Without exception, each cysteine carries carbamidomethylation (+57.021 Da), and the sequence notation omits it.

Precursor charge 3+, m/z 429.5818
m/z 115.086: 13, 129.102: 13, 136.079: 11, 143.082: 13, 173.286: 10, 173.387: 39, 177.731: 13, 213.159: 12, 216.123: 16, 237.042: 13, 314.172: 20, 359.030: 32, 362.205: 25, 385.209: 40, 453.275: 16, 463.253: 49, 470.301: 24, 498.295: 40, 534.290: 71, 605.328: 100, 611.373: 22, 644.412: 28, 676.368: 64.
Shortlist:
* LAEALLAAATNTK (secure, 99%)
Chemical formula: C56H99N15O19
Share of listed intensity explained: 72%
Backbone bonds with an ion: 8 of 12
Measured neutral mass: 1285.724 Da
What each peak is:
m/z 115.086: int AA-CO
m/z 129.102: y1-H2O
m/z 143.082: int AA
m/z 314.172: b3
m/z 362.205: y3
m/z 385.209: b4
m/z 463.253: y4
m/z 470.301: a5
m/z 498.295: b5
m/z 534.290: y5
m/z 605.328: y6
m/z 611.373: b6
m/z 676.368: y7

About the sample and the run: The origin of the sample is Ferrimicrobium acidiphilum DSM 19497. Protease for the digest: trypsin. Acquired on Orbitrap Fusion with HCD.